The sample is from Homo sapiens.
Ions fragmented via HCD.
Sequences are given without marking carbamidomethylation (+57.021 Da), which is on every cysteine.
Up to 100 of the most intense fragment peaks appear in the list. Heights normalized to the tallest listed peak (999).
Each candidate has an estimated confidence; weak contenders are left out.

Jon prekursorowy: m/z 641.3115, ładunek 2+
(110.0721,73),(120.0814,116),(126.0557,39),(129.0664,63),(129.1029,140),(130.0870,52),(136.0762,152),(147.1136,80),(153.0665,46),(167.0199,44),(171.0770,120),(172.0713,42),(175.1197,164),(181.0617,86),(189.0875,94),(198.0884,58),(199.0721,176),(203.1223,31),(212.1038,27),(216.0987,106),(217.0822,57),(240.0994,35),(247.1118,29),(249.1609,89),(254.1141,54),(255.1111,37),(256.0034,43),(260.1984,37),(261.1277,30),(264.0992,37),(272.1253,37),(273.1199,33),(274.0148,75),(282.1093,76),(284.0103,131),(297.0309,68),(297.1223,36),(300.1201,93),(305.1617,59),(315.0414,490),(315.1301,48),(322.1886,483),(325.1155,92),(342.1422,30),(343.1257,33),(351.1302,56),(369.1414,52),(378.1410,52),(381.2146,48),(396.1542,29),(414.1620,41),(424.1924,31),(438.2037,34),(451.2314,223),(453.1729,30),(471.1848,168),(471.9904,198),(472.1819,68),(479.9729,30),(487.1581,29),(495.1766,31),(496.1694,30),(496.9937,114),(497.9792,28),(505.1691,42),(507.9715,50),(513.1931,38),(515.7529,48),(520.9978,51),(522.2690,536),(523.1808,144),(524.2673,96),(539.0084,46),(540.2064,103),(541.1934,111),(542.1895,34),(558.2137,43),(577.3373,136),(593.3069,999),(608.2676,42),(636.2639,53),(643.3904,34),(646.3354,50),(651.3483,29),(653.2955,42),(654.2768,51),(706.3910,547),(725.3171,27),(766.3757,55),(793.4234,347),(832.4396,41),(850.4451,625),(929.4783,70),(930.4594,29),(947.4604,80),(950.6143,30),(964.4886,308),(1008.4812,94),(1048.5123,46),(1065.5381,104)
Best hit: ESTNGSLAAEFR
Confidence: 99%
Molecular formula: C53H84N16O21 | Theoretical neutral mass: 1280.5997 Da | Precursor error: +6.8 ppm | Bond coverage: 10 of 11 | Source protein: Signal transducer and activator of transcription 1-alpha/beta (STAT1, P42224)
Peak assignments:
mz,ion
120.0814,immonium F
172.0713,NG internal
175.1197,y1
189.0875,a2
198.0884,TN-H2O internal
199.0721,b2-H2O
216.0987,TN internal
217.0822,b2
254.1141,AAE-H2O internal
255.1111,TNG-H2O internal
272.1253,AAE internal
273.1199,TNG internal
300.1201,b3-H2O
305.1617,y2-NH3
322.1886,y2
414.1620,b4-H2O
451.2314,y3
471.1848,b5-H2O
522.2690,y4
524.2673,y10-H2O++
558.2137,b6-H2O
593.3069,y5
706.3910,y6
793.4234,y7
832.4396,y8-H2O
850.4451,y8
947.4604,y9-NH3
964.4886,y9
1048.5123,y10-NH3
1065.5381,y10